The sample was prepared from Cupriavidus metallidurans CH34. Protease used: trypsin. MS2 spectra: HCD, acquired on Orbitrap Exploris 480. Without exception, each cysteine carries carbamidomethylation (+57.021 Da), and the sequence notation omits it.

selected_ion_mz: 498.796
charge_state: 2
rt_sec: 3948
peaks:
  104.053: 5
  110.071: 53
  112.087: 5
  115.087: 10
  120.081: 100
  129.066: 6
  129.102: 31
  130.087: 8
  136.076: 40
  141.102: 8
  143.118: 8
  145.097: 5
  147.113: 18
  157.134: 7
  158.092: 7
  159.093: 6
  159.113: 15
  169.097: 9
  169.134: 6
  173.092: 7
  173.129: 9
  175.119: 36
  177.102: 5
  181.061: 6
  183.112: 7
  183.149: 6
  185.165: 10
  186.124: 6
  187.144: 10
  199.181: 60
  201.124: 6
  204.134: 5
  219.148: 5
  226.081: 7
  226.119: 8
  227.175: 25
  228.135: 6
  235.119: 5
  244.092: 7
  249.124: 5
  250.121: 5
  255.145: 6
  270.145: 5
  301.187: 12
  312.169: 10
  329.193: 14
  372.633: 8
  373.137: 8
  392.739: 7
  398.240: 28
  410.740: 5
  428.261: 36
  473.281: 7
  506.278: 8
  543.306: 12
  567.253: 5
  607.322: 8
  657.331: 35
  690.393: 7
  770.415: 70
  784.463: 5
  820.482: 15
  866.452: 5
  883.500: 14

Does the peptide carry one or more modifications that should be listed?
No reportable modification.

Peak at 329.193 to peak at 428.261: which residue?
Taking the difference yields 99.068, in agreement with valine (V), residue mass 99.068.

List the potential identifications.
LLLNDVGPR
Certainty: 0.99
Other possibilities: none close

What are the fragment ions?
175.119 (y1), 329.193 (y3), 428.261 (y4), 657.331 (y6), 770.415 (y7), 883.500 (y8), 227.175 (b2), 158.092 (y1-NH3), 255.145 (y2-NH3), 312.169 (y3-NH3), 199.181 (a2), 112.087 (immonium R-NH3)

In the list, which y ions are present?
y1, y3, y4, y6, y7 and y8.

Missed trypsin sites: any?
Missed cleavages: none.

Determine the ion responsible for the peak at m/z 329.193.
At m/z 329.193 the ion is y3, which denotes the last 3 residues (GPR), charge 1+.